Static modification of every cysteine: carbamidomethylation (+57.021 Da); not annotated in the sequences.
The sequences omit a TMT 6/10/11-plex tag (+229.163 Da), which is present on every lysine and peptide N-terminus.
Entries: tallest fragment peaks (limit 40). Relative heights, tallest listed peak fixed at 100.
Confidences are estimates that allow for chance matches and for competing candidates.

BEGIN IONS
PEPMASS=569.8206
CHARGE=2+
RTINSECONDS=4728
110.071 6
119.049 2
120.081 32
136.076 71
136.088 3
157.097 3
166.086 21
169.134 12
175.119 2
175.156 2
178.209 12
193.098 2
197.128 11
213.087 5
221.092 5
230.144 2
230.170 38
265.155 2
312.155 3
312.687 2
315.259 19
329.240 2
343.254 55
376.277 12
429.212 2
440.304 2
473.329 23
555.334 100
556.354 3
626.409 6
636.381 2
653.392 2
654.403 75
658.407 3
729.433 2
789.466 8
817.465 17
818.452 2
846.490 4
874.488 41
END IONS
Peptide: LPDVYGVF [near certain]
Modifications: only the fixed ones | Formula: C53[13C]4H84N9[15N]O14 | Calculated mass: 1137.6273 Da | Error: -0.6 ppm | Matched intensity: 83% | Protein: Dolichyl-diphosphooligosaccharide--protein glycosyltransferase 48 kDa subunit (Ddost, O54734) | Organism: Mus musculus | Neutral mass: 1137.627 Da | Cleavage: one end was not made by the enzyme | Order taken from the database: none
Peaks accounted for: 120.081 immonium F; 136.076 immonium Y; 157.097 int(GV); 166.086 y1; 193.098 int(YG-CO); 213.087 int(PD); 221.092 int(YG); 230.170 whole tag; 265.155 y2; 312.155 int(PDV); 315.259 a1; 343.254 b1; 440.304 b2; 555.334 b3; 626.409 a4; 654.403 b4; 789.466 a5; 817.465 b5; 846.490 a6; 874.488 b6

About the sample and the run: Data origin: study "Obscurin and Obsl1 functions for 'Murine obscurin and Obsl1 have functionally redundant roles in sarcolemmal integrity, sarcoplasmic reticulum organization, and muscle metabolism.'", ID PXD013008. This sample is of Mus musculus origin. Sample conditions: run type: fraction series; material: tibialis anterior muscle. The enzyme used for digestion was trypsin. Acquired on LTQ Orbitrap Elite with HCD.